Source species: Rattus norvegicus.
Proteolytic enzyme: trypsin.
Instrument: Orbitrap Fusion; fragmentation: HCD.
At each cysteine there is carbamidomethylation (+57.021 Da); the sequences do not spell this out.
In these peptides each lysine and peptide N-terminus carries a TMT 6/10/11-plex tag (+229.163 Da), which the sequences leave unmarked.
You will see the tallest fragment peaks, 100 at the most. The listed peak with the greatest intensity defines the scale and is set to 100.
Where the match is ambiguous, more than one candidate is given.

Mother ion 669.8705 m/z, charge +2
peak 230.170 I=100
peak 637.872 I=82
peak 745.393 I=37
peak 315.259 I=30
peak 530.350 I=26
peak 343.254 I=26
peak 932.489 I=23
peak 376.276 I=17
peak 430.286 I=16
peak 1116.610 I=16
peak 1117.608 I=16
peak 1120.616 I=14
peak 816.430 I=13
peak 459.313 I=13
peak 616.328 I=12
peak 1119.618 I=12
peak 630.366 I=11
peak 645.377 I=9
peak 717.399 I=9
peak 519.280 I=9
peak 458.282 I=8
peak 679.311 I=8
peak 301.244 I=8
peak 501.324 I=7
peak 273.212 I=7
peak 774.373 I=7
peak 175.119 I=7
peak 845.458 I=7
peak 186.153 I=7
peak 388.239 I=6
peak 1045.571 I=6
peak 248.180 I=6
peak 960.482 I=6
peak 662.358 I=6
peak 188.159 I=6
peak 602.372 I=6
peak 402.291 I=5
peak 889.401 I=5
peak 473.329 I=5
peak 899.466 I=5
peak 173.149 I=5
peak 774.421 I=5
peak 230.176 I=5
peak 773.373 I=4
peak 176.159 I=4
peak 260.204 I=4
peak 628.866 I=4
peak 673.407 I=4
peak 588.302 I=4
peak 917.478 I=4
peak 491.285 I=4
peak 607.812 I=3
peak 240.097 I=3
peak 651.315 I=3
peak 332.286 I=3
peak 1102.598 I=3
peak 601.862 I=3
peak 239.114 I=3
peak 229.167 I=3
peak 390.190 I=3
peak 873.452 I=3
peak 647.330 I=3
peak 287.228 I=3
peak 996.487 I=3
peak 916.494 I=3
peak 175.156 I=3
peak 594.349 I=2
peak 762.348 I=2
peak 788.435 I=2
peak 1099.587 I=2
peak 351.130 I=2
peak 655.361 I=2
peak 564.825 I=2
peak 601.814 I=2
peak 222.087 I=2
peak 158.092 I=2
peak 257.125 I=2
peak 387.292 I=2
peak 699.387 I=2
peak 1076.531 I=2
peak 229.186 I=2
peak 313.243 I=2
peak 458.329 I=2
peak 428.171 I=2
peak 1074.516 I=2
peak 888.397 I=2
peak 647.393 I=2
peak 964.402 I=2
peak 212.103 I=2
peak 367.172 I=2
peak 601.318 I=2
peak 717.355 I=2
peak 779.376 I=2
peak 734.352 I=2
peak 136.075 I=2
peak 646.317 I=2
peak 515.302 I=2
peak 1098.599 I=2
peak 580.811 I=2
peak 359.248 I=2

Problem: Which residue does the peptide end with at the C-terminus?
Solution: K, lysine.

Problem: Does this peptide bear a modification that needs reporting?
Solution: Yes, as follows: oxidation on M7.

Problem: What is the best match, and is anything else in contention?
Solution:
  ISAEDAM[+15.9949]K | almost certain, 99%

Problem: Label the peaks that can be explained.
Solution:
230.170: tag ion
315.259: a1
343.254: b1
359.248: y1-NH3
376.276: y1
402.291: a2
430.286: b2
459.313: y2-CH4SO
473.329: a3
501.324: b3
530.350: y3-CH4SO
594.349: y3
602.372: a4
630.366: b4
637.872: precursor-CH4SO(2+)
645.377: y4-CH4SO
717.399: a5
745.393: b5
774.421: y5-CH4SO
788.435: a6
816.430: b6
845.458: y6-CH4SO
899.466: b7-CH4SO
932.489: y7-CH4SO
996.487: y7

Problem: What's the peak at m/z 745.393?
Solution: m/z 745.393 is labelled b5, which refers to the first 5 residues (ISAED), charge 1+.